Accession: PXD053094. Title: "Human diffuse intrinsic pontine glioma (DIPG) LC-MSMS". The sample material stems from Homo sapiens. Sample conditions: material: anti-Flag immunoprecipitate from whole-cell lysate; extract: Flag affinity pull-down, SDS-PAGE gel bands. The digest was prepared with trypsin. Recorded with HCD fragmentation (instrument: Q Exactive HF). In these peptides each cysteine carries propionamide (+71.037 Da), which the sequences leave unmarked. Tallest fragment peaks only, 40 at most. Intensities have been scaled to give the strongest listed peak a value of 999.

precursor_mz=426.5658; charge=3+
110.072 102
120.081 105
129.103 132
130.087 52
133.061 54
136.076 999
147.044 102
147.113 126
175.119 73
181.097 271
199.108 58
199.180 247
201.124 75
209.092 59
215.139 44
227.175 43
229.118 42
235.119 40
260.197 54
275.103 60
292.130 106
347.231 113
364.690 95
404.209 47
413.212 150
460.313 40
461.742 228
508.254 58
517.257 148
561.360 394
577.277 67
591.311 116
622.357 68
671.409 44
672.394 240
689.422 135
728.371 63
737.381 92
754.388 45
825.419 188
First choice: LIEPPHTDSLR (confidence 99%)
PTMs: none
Elemental formula: C56H92N16O18
Calculated monoisotopic mass: 1276.6776 Da
Precursor mass error: -1.5 ppm
Matched intensity: 29%
Bonds covered: 6 of 10
Protein match: Putative ATP-dependent RNA helicase DHX57 (DHX57, Q6P158)
Neutral mass: 1276.676 Da
Stretches of unproven order: T7-L10
Ions assigned: 199.18 -> a2, 461.74 -> y8²⁺, 825.42 -> y7, 413.21 -> y7²⁺, 517.26 -> y9-H2O²⁺, 591.31 -> y5, 110.07 -> imm. H, 364.69 -> y6²⁺, 175.12 -> y1, 728.37 -> y6, 404.21 -> y7-H2O²⁺, 227.18 -> b2